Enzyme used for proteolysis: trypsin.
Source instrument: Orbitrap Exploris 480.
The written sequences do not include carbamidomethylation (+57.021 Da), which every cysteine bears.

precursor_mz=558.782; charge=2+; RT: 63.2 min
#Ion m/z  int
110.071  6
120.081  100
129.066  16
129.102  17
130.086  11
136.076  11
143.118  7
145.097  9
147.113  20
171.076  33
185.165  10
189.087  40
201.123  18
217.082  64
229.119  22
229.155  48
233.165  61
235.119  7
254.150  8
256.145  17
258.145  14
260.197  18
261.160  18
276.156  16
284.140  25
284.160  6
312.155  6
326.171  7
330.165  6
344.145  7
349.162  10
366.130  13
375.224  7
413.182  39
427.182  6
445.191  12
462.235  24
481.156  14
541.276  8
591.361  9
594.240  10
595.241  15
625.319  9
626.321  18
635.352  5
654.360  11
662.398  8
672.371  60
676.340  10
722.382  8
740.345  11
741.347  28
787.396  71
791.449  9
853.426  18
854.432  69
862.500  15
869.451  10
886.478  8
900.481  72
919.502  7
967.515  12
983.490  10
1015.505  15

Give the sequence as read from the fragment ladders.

Precursor m/z 558.782 at 2+ works out to 1115.549 Da neutral mass.

Series: y; read from: C-terminus; start: water plus a proton (19.018):
y1 147.113: +128.095 = K
y2 276.156: +129.043 = E
y3 462.235: +186.079 = W
y5 672.371: +210.136 = a gap that fits L/I + P (order open)
y6 787.396: +115.025 = D
y7 900.481: +113.085 = L/I
y8 1015.505: +115.024 = D
Last y -> MH+ (whole peptide): 101.05 = T

For the b series, read from the N-terminus and start from a proton (1.007):
b2 217.082: +216.075 = a gap that fits D + T, or E + S (order open)
b3 330.165: +113.083 = L/I
b4 445.191: +115.026 = D

Combined: TDLD<210.136>WEK. These steps give only the mass of each gap. Leu and Ile weigh the same, so both are written L.

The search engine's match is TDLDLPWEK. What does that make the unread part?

- LP: calculated 210.137, observed 210.136
Peptide mass: 1115.550 Da (calculated).

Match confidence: 99%
Peak annotations: [(147.113, "y1"), (276.156, "y2"), (462.235, "y3"), (672.371, "y5"), (787.396, "y6"), (900.481, "y7"), (1015.505, "y8"), (217.082, "b2"), (330.165, "b3"), (445.191, "b4"), (129.102, "y1-H2O"), (130.086, "y1-NH3"), (258.145, "y2-H2O"), (541.276, "y4-H2O"), (654.360, "y5-H2O"), (312.155, "b3-H2O"), (427.182, "b4-H2O"), (189.087, "a2"), (326.171, "int DLP"), (344.145, "int DLD"), (413.182, "int PWE")]